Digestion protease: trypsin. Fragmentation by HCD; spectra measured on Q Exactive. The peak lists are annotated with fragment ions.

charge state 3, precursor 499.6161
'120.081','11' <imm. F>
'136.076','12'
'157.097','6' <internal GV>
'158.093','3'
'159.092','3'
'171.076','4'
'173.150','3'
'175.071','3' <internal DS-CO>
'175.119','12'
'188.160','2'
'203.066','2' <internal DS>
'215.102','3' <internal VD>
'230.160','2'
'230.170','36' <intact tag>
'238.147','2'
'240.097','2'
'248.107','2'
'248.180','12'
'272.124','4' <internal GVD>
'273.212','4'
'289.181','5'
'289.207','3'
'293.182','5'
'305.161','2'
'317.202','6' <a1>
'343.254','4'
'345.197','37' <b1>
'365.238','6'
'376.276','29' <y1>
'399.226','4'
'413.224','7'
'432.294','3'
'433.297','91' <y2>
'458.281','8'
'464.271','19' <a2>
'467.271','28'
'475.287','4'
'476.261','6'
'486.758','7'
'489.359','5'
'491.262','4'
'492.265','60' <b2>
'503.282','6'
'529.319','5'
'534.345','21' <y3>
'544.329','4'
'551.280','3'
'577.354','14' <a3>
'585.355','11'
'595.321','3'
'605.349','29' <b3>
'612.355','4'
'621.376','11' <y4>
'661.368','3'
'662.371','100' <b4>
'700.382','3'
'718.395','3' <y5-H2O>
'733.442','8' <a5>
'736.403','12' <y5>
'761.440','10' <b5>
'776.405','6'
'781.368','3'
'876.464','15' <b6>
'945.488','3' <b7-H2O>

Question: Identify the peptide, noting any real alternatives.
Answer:
  [TMT6plex]-DFIGVDSTGK[TMT6plex] | very high

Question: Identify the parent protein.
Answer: Translation initiation factor eIF2B subunit gamma (EIF2B3, Q9NR50), residues 156 to 165.